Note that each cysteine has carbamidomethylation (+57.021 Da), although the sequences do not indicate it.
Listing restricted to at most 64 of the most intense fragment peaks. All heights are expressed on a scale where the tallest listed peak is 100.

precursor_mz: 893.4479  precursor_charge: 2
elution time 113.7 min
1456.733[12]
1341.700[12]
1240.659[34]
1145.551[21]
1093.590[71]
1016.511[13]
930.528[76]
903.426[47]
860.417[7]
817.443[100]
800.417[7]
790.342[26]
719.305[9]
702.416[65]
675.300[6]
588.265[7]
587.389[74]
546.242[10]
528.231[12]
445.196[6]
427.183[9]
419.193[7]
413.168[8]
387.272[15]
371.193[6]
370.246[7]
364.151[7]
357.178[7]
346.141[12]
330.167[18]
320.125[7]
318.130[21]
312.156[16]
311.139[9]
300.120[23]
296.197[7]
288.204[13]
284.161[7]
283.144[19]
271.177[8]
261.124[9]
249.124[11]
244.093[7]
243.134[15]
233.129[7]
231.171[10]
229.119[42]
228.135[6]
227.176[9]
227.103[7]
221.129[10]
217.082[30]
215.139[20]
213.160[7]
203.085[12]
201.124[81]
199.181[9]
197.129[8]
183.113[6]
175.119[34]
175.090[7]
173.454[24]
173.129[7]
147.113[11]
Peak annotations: 175.12 y1, 197.13 int(LT-18), 201.12 a2, 213.16 int(IV), 215.14 int(LT), 217.08 int(TD), 221.13 int(TF-28), 229.12 b2, 249.12 int(TF), 271.18 y2-17, 283.14 int(FY-28), 288.20 y2, 300.12 int(TDT-18), 311.14 int(FY), 312.16 b3-18, 318.13 int(TDT), 330.17 b3, 346.14 int(DTF-18), 364.15 int(DTF), 370.25 y3-17, 387.27 y3, 427.18 b4-18, 445.20 b4, 528.23 b5-18, 546.24 b5, 587.39 y5, 675.30 b6-18, 702.42 y6, 800.42 y7-17, 817.44 y7, 930.53 y8, 1093.59 y9, 1240.66 y10, 1341.70 y11, 1456.73 y12
Rank 1: DLTDTFYLN(deam)DSIVLR
Probability: 99%
Modifications: deamidation on N9 | Molecular formula: C80H124N18O28 | Precursor mass error: -1.1 ppm | Bond coverage: 12 of 14 | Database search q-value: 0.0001 | Protein: Phenylalanine--tRNA ligase alpha subunit (pheS, Q8RHB4) | Taxon: Fusobacterium nucleatum | Neutral mass: 1784.881 Da

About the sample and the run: Sampled organism(s): Fusobacterium nucleatum subsp. nucleatum ATCC 23726. Recorded for this sample: strain: ATCC 23726; material: cells; genome: NZ_CP028109.1. Protein digestion was performed with trypsin. MS2 spectra: HCD, acquired on Orbitrap Fusion.